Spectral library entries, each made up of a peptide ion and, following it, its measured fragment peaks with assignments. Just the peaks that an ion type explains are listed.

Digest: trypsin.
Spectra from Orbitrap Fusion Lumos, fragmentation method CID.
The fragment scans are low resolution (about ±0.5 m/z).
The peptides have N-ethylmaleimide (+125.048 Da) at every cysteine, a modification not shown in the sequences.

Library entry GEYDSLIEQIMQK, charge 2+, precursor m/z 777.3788
<peaks>
- 258.0 | 20 y2-NH3+
- 275.2 | 21 y2+
- 406.1 | 68 y3+
- 465.0 | 25 b4+
- 519.1 | 74 y4+
- 647.2 | 91 y5+
- 768.5 | 22 parent-H2O++
- 889.2 | 100 y7+
- 1002.3 | 15 y8+
- 1035.3 | 41 b9+
- 1089.5 | 28 y9+
- 1130.5 | 17 b10-H2O+
- 1148.5 | 86 b10+
- 1279.5 | 43 b11+
- 1407.5 | 60 b12+
- 1408.5 | 12 b12+ M+1
</peaks>
ID confidence: confident

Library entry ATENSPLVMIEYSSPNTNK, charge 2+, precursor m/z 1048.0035
<peaks>
- 573.2 | 27 y5+
- 660.2 | 40 y6+
- 695.1 | 8 b7-H2O+
- 747.1 | 32 y7+
- 794.2 | 16 b8-H2O+
- 795.2 | 18 b8-NH3+
- 812.1 | 14 b8+
- 897.3 | 8 y16++
- 910.1 | 30 y8+
- 925.2 | 9 b9-H2O+
- 943.3 | 18 b9+
- 1038.9 | 20 parent-H2O++
- 1152.5 | 51 y10+
- 1185.6 | 12 b11+
- 1265.5 | 7 y11-H2O+
- 1283.7 | 100 y11+
- 1348.5 | 16 b12+
- 1382.8 | 25 y12+
- 1417.4 | 11 b13-H2O+
- 1435.5 | 18 b13+
- 1504.5 | 9 b14-H2O+
- 1522.7 | 7 b14+
- 1592.8 | 47 y14+
- 1679.8 | 8 y15+
</peaks>
ID confidence: confident